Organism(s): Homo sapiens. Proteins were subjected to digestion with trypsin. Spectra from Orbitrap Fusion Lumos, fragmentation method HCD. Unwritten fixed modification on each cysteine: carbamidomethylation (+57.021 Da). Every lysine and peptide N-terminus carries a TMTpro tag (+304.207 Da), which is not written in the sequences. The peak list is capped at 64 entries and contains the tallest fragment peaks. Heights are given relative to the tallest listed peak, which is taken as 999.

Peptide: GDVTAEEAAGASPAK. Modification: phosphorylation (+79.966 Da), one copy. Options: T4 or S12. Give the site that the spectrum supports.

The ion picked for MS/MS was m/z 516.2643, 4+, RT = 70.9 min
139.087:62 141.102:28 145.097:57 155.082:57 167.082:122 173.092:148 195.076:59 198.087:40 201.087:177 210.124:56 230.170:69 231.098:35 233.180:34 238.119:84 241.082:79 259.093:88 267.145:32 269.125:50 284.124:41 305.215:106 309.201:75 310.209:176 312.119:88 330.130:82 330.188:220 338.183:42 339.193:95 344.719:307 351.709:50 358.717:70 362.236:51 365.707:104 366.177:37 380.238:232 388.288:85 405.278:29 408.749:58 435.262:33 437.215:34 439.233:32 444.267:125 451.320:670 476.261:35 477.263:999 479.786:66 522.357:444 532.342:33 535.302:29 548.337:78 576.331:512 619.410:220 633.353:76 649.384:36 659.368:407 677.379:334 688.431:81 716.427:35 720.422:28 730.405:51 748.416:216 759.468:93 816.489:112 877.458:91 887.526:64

The modification is on S12: GDVTAEEAAGAS(ph)PAK. The ions b4 at 677.379, b5 at 748.416 and b6 at 877.458 fit S12 and not T4.

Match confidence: 99%
Peak assignments:
145.097: internal TA-CO
155.082: internal TA-H2O
173.092: internal TA
201.087: internal AE
231.098: internal EE-CO
241.082: internal EE-H2O
259.093: internal EE
305.215: intact tag
310.209: y3++
312.119: internal AEE-H2O
330.130: internal AEE
344.719: y4-H3PO4++
362.236: b1
380.238: y5-H3PO4++
408.749: y6-H3PO4++
444.267: y7-H3PO4++
451.320: y1
477.263: b2
479.786: y8-H3PO4++
522.357: y2
548.337: a3
576.331: b3
619.410: y3
649.384: a4
659.368: b4-H2O
677.379: b4
688.431: y4-H3PO4
720.422: a5
730.405: b5-H2O
748.416: b5
759.468: y5-H3PO4
816.489: y6-H3PO4
877.458: b6
887.526: y7-H3PO4